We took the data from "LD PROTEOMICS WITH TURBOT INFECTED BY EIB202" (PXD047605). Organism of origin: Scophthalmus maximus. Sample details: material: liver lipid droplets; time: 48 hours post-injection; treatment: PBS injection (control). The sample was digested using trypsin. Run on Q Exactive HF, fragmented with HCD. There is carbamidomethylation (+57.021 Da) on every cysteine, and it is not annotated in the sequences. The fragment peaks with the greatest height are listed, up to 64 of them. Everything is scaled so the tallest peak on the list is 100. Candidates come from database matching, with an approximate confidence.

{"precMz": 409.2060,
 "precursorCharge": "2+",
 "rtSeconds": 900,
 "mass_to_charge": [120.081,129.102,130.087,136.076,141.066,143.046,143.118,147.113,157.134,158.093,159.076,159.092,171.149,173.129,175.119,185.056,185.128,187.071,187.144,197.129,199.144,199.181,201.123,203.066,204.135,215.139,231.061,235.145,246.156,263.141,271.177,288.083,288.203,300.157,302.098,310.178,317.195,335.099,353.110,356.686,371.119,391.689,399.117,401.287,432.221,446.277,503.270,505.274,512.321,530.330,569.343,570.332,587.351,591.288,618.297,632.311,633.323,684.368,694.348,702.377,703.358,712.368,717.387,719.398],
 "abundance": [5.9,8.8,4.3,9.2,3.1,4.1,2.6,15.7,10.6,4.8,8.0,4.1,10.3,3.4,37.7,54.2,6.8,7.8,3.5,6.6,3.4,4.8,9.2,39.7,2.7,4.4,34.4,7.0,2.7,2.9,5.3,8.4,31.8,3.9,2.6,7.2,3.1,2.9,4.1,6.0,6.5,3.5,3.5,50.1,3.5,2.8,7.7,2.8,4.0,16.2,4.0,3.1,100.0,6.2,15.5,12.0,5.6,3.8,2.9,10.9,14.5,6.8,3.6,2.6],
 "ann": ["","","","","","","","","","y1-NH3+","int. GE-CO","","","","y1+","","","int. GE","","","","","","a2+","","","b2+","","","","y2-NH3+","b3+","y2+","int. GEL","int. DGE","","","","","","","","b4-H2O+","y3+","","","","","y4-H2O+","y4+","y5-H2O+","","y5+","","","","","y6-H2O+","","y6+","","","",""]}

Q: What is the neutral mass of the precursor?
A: 816.397 Da [(m/z − 1.00728) × 2].

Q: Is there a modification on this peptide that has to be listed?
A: Modifications to report: none.

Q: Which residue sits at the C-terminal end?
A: R = arginine.

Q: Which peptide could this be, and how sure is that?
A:
- DDGELLR, 99%

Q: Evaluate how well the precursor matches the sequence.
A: Referenced to the computed m/z of 409.2061, the error is -0.4 ppm.

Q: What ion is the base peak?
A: Ion: y5+. m/z: 587.351. Corresponds to the last 5 residues (GELLR), charge 1+.

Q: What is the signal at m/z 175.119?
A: m/z 175.119 is labelled y1+, which refers to the last residue (R), charge 1+.

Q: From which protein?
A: Protein AMBP (F2P81_015922, A0A6A4SDS9), residues 756 to 762; the same sequence is also encoded elsewhere (other genes: 1).